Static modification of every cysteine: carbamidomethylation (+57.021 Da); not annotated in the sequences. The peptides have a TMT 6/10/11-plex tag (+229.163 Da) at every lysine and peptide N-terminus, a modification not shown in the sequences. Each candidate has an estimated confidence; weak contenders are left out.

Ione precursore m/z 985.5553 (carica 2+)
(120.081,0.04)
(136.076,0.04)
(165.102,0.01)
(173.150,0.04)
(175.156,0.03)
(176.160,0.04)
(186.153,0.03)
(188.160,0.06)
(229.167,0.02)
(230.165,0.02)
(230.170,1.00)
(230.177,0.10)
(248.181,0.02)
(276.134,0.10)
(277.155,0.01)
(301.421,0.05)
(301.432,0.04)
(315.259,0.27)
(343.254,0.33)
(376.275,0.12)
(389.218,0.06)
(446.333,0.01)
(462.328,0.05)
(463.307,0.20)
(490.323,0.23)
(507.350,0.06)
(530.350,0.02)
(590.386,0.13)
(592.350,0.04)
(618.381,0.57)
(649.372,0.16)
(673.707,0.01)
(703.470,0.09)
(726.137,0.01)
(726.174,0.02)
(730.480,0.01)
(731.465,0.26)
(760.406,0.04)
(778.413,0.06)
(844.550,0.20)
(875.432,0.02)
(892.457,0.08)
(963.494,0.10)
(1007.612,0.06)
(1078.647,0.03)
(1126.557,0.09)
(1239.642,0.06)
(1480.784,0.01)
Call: IFQILYANEGESK (confidence 99%)
Mods: only the fixed ones
Elemental formula: C85[13C]8H146N18[15N]2O26
Precursor mass error: +1.7 ppm
Backbone bonds with an ion: 12 of 12
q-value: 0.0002
Protein match: Rho-associated protein kinase 2 (Rock2, P70336)
Location: 1227-1239
Protein's organism: Mus musculus
Labelled peaks: {"y1+": 376.275, "y2+": 463.307, "y3+": 592.350, "y4+": 649.372, "y5+": 778.413, "y6+": 892.457, "y7+": 963.494, "y8+": 1126.557, "y9+": 1239.642, "y11+": 1480.784, "b1+": 343.254, "b2+": 490.323, "b3+": 618.381, "b4+": 731.465, "b5+": 844.550, "b6+": 1007.612, "b7+": 1078.647, "y5-H2O+": 760.406, "y6-NH3+": 875.432, "a1+": 315.259, "a2+": 462.328, "a3+": 590.386, "a4+": 703.470, "internal FQ": 276.134, "internal LY": 277.155, "internal FQI": 389.218, "imm(F)": 120.081, "imm(Y)": 136.076, "tag ion": 230.170}

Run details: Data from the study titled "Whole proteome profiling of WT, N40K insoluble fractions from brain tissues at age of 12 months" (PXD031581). Taxonomy: Mus musculus. Sample details: run type: fraction series; material: hippocampus; time: 12 months of age; extract: RIPA-insoluble fraction (8 M urea, 2% SDS); tmt mix: wild type and N40K transgenic; fraction: 36. enzyme=trypsin. Data were collected with HCD fragmentation on Q Exactive HF.